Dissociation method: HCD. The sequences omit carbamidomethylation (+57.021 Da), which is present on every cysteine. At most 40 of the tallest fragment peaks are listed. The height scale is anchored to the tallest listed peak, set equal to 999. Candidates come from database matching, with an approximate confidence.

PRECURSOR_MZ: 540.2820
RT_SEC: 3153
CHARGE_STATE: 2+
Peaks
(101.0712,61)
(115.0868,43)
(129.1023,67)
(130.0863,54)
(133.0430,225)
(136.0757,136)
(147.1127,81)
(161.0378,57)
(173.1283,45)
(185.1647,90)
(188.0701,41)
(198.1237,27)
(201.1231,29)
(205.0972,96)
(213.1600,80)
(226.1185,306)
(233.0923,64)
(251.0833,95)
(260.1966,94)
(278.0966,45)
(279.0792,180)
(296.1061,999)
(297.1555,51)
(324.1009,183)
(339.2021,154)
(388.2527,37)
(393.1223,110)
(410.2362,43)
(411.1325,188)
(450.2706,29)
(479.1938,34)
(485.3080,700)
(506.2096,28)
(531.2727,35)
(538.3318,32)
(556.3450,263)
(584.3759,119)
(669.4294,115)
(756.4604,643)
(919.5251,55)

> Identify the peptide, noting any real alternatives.
CYSLAPQIK, very strong, 99%

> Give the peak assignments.
mz,ion
147.11,y1 +K
260.20,y2 +I
388.25,y3 +Q
485.31,y4 +P
556.35,y5 +A
669.43,y6 +L
756.46,y7 +S
919.53,y8 +Y
324.10,b2 +CY
411.13,b3 +S
129.10,y1-H2O
130.09,y1-NH3
393.12,b3-H2O
506.21,b4-H2O
133.04,a1
296.11,a2
531.27,prec-H2O(2+)
173.13,int SL-CO
198.12,int PQ-CO
201.12,int SL
226.12,int PQ
297.16,int APQ
339.20,int PQI
410.24,int LAPQ
101.07,immonium Q
136.08,immonium Y

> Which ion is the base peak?
m/z 296.1061 is due to a2, that is, the first 2 residues (CY), charge 1+, minus CO.

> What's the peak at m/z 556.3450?
The signal at m/z 556.3450 corresponds to y5, namely the last 5 residues (APQIK), charge 1+.

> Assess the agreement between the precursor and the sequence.
The calculated m/z is 540.2813, so the error is +1.2 ppm.